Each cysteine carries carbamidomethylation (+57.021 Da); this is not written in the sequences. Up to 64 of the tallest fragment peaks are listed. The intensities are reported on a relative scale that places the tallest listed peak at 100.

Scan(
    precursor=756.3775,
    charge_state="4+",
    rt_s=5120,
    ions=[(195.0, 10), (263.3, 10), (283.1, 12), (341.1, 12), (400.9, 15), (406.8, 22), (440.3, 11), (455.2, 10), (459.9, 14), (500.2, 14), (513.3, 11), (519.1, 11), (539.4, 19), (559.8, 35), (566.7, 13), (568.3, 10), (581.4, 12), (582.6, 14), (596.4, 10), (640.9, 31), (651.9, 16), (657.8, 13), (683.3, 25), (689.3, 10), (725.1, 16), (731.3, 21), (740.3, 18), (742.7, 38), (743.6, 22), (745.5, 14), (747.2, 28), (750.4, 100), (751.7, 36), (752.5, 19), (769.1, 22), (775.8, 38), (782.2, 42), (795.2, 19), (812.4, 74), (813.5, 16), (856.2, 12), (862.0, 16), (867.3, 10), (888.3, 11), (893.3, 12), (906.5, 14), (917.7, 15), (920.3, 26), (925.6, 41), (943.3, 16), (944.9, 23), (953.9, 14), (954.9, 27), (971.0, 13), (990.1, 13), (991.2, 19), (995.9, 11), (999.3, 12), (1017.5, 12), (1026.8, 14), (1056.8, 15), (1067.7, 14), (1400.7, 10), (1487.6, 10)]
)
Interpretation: KPDSAIAEIVVDGKISDEEMNTVMTAMK
Reliability: strong
Calculated monoisotopic mass: 3021.4709 Da | Explained intensity: 22% | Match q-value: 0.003 | Observed mass: 3021.481 Da | Residues whose order the peaks leave open: K1-A7, V10-D12, G13-I15, S16-E19, M20-V23, M24-K28
What each peak is:
ion	m/z
b3 or y6^2	341.1
b8^2	406.8
y5	581.4
b7	683.3
precursor-H2O^4	751.7
b15^2	769.1
b8 or b16^2	812.4
y16^2	893.3
b9	925.6
b19-H2O^2	990.1
b19^2	999.3

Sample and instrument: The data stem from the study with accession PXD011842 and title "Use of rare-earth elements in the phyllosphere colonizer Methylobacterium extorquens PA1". Sample origin: Methylorubrum extorquens PA1. Experimental condition: strain: PA1; material: bacterial cells; setting: in planta (Arabidopsis thaliana phyllosphere). Proteins were digested with trypsin. Fragmentation by HCD; spectra measured on Orbitrap Fusion. Expect fragment mass errors of up to 0.5 m/z.